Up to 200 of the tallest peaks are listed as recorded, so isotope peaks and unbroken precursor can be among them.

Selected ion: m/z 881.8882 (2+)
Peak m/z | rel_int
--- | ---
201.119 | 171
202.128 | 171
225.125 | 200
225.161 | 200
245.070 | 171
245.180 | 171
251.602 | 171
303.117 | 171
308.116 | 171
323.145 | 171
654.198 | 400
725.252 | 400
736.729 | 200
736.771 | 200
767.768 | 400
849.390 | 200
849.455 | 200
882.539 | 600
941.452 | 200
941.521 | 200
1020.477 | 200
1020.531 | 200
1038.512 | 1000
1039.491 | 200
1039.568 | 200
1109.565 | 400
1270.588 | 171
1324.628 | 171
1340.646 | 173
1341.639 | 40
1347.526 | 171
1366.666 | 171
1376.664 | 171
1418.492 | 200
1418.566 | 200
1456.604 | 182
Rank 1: C[+57.0215]FDC[+57.0215]AAPNPQWATPK
Certainty: 90%
Mods: carbamidomethylation on C1 and carbamidomethylation on C4 | Calculated mass: 1761.7603 Da | Precursor error: +0.9 ppm | Bonds covered: 5 of 14 | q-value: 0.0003
Ions assigned: 1109.565: y10, 1340.646: y12, 654.198: b5, 725.252: b6, 1347.526: b11, 1418.566: b12, 1020.531: y9-H2O, 1341.639: y12 isotope

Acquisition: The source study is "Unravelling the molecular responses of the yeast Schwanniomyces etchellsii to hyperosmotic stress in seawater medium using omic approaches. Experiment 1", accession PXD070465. Recorded for this sample: organism: Schwanniomyces etchellsii; strain: CECT 11406; material: yeast cells. Digestion protease: trypsin. Spectra from TripleTOF 6600+.